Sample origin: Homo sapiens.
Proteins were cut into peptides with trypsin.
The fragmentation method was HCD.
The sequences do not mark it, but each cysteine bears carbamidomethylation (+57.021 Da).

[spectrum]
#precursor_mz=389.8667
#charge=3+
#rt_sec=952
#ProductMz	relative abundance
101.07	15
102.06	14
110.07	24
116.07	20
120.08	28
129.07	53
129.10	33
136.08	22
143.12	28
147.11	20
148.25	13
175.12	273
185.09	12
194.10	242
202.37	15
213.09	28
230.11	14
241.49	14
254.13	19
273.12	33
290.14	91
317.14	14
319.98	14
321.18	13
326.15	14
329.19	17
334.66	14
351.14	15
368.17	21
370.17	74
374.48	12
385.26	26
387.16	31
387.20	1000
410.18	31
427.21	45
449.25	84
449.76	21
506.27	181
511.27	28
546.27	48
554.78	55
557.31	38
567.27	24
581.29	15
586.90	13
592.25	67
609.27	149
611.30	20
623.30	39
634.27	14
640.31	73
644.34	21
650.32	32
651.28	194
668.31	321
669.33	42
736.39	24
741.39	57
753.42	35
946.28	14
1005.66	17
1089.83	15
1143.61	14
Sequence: [+42.0106]-NNRPSGIPDR
Assignment confidence: confident
Monoisotopic mass: 1166.5792 Da
Bond coverage: 9 of 9
From protein: Immunoglobulin lambda variable 3-19 (IGLV3-19, P01714)
Protein positions: 70-79
Protein's organism: Homo sapiens
Order not fixed by the main ion series: none
Peaks accounted for: 129.07 = a1, 175.12 = y1, 185.09 = internal-PS, 194.10 = y3++, 213.09 = internal-PD, 273.12 = y2-NH3, 290.14 = y2, 326.15 = b6-NH3++, 334.66 = b6++, 370.17 = y3-NH3, 387.20 = y3, 410.18 = b3-NH3, 427.21 = b3, 449.25 = y8++, 506.27 = y9++, 557.31 = y5, 567.27 = internal-PSGIPD, 611.30 = b5, 640.31 = a6, 644.34 = y6, 651.28 = b6-NH3, 668.31 = b6, 741.39 = y7